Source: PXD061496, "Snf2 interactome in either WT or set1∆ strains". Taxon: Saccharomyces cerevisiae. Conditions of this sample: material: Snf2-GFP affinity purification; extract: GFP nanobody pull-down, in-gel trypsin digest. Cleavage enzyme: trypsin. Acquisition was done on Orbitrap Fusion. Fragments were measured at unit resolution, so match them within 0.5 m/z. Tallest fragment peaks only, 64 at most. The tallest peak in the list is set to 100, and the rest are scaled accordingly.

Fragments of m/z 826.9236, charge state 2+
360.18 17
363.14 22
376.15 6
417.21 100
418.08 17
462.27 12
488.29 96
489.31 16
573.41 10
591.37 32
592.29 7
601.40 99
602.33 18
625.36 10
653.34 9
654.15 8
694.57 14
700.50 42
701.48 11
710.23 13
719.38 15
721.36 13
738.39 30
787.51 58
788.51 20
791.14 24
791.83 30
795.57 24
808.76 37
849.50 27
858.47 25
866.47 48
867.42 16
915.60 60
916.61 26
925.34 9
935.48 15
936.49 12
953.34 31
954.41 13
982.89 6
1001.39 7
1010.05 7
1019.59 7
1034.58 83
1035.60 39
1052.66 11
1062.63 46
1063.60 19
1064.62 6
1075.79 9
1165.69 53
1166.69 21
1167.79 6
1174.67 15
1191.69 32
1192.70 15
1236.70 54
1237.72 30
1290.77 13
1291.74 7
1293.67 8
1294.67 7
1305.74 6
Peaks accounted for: y3 (360.18), b3 (363.14), y4 (417.21), y4 isotope (418.08), b4 (462.27), y5 (488.29), y5 isotope (489.31), b5-H2O (573.41), b5 (591.37), b5 isotope (592.29), y6 (601.40), y6 isotope (602.33), y7 (700.50), y7 isotope (701.48), y14^2+ (719.38), b6 (738.39), y8 (787.51), y8 isotope (788.51), b7 (795.57), y9 (858.47), b8 (866.47), b8 isotope (867.42), y10 (915.60), y10 isotope (916.61), b9-H2O (935.48), b9-H2O isotope (936.49), b10-H2O (1034.58), b10-H2O isotope (1035.60), b10 (1052.66), y11 (1062.63), y11 isotope (1063.60), b11 (1165.69), b11 isotope (1166.69), y12-NH3 (1174.67), y12 (1191.69), y12 isotope (1192.70), b12 (1236.70), b12 isotope (1237.72), y13 (1290.77), y13 isotope (1291.74), b13 (1293.67), b13 isotope (1294.67)
Candidate: [Carbamidomethyl]-SAFVEFGASVIAGGQR
Certainty: 70%
Observed mass: 1651.833 Da